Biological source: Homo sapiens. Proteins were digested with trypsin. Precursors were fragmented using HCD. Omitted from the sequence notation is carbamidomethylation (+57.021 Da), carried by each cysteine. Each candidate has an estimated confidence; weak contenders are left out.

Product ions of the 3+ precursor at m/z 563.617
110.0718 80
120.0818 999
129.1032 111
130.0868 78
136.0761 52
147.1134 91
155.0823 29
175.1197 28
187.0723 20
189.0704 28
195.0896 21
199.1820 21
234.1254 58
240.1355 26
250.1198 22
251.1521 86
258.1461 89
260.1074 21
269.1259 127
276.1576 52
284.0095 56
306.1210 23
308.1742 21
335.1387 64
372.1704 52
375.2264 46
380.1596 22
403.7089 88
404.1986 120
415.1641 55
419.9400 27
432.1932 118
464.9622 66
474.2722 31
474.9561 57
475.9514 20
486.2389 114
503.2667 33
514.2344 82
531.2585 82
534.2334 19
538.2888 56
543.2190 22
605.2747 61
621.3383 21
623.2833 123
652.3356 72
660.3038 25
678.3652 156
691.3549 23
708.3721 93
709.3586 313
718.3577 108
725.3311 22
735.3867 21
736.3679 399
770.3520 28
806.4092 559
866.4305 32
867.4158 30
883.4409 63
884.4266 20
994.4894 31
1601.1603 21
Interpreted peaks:
Imm-H: 110.07
Imm-F: 120.08
y1-H2O: 129.10
y1-NH3: 130.09
Imm-Y: 136.08
y1: 147.11
internal PG: 155.08
internal GQ(deam): 187.07
internal HG: 195.09
b2: 251.15
y2-H2O: 258.15
internal PGN: 269.13
y2: 276.16
b3: 308.17
internal GNY: 335.14
y3: 375.23
y7++: 403.71
internal PGNY: 432.19
internal PGNYV: 531.26
y4: 538.29
b6-H2O: 605.27
b6: 623.28
y5: 652.34
internal PGNYVE: 660.30
a7: 708.37
y6: 709.36
b7-H2O: 718.36
b7: 736.37
y7: 806.41
b8: 883.44
Putative peptide: LHGQ(deam)EGLFPGNYVEK
Estimated probability: 99%
Mods: deamidation on Q4; Formula: C77H113N19O24; Theoretical neutral mass: 1687.8206 Da; Cleavages seen: 11 of 14; Organism: Homo sapiens; Neutral mass: 1687.829 Da
Another precursor seems to contribute: MGAGMGFGLER (2+), giving y1 175.12, b2 189.07, b3 260.11, y4 474.27, y5 621.34, y6 678.37, y8 866.43, y10 994.49